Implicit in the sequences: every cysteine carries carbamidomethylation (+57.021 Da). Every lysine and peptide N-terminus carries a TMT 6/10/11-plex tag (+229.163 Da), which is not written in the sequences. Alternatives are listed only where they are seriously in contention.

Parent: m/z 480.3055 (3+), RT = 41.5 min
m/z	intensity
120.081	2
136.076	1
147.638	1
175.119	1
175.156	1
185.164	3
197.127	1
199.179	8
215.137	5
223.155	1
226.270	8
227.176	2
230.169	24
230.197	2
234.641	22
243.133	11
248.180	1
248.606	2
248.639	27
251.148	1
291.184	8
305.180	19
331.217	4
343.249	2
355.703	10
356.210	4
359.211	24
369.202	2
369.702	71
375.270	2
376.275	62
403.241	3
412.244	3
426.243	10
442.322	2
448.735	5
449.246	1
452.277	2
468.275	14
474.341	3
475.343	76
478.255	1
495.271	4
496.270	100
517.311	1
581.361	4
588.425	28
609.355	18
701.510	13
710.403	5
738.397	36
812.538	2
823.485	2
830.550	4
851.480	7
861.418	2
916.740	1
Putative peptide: EHLELIVK
How sure: almost certain
Mods: only the fixed ones; Calculated mass: 1437.8961 Da; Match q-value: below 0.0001; Precursor neutral mass: 1437.895 Da; Stretches of unproven order: none
Peak assignments:
376.28 → y1
475.34 → y2
588.43 → y3
701.51 → y4
830.55 → y5
359.21 → b1
496.27 → b2
248.64 → b2^2+
609.36 → b3
305.18 → b3^2+
738.40 → b4
369.70 → b4^2+
851.48 → b5
426.24 → b5^2+
812.54 → y5-18
478.26 → b2-18
331.22 → a1
468.28 → a2
581.36 → a3
710.40 → a4
823.49 → a5
199.18 → int LI-28
215.14 → int LE-28
223.16 → int HL-28
227.18 → int LI
243.13 → int LE
251.15 → int HL
230.17 → cleaved tag

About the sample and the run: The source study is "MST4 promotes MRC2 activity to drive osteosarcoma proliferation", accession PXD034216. Source species: Homo sapiens. Sample conditions: strain: SaOS-2; material: osteosarcoma cells; tmt mix: MST4 overexpression and empty vector control, three replicates each. The proteins had been digested by trypsin. Spectra from Orbitrap Fusion, fragmentation method HCD.